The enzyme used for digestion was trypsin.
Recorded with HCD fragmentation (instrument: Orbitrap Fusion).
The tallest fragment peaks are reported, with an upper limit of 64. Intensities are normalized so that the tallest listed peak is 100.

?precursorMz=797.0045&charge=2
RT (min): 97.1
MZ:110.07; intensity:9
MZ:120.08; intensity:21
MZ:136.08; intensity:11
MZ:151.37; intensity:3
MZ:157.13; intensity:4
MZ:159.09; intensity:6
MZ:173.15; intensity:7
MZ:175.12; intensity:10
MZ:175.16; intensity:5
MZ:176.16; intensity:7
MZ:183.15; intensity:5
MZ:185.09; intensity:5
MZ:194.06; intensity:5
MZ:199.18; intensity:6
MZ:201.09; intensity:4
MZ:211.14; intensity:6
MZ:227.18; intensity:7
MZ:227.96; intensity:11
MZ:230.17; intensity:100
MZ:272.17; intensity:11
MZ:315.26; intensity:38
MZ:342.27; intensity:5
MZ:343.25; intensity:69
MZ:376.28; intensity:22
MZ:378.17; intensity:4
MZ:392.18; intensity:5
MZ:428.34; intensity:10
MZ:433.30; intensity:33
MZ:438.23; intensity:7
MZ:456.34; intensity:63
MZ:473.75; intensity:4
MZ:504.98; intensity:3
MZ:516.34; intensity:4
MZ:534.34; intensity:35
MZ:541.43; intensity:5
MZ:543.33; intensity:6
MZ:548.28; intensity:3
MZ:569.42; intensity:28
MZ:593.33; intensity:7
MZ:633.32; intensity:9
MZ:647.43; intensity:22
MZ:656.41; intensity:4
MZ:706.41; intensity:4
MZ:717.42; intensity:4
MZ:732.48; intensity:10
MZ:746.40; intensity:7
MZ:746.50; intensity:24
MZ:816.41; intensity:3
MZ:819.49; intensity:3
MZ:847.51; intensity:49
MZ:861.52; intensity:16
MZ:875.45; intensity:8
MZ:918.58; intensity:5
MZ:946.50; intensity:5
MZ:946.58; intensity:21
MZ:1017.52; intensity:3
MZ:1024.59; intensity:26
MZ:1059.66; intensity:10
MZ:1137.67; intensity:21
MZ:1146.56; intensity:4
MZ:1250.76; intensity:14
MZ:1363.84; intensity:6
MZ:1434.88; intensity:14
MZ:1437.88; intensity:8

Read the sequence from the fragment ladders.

The 2+ precursor at m/z 797.0045 corresponds to a neutral mass of 1591.994 Da.

Reading from the C-terminal end, the y series starts at water plus a proton (19.018):
y1 376.28: +357.26 = K(+229.16)
y2 433.30: +57.02 = G
y3 534.34: +101.04 = T
y4 647.43: +113.09 = L/I
y5 746.50: +99.07 = V
y6 861.52: +115.02 = D
y7 1024.59: +163.07 = Y
y8 1137.67: +113.08 = L/I
y9 1250.76: +113.09 = L/I
From the final y ion to the whole peptide (MH+): 342.24 = L/I with the terminal +229.16

b series (read from the N-terminus; start 1.007, a proton):
b1 343.25: +342.24 = L/I with the terminal +229.16
b2 456.34: +113.09 = L/I
b3 569.42: +113.08 = L/I
b4 732.48: +163.06 = Y
b5 847.51: +115.03 = D
b6 946.58: +99.07 = V
b7 1059.66: +113.08 = L/I
Mass difference, last b ion to MH+ minus H2O: 515.33 = a stretch of undetermined residues

The matched sequence, [TMT6plex]-IIIYDVLTGK[TMT6plex], has a theoretical mass of 1591.995 Da. The masses do not tell L from I, so that choice is not read from the ladders.

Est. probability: 99%
Assignments:
- immonium Y, 136.08
- internal-II-CO, 199.18
- internal-II, 227.18
- whole tag, 230.17
- a1, 315.26
- b1, 343.25
- y1, 376.28
- internal-YDV, 378.17
- internal-IYD, 392.18
- a2, 428.34
- y2, 433.30
- b2, 456.34
- y3-H2O, 516.34
- y3, 534.34
- a3, 541.43
- b3, 569.42
- y4, 647.43
- b4, 732.48
- y5, 746.50
- b5, 847.51
- y6, 861.52
- a6, 918.58
- b6, 946.58
- y7, 1024.59
- b7, 1059.66
- y8, 1137.67
- y9, 1250.76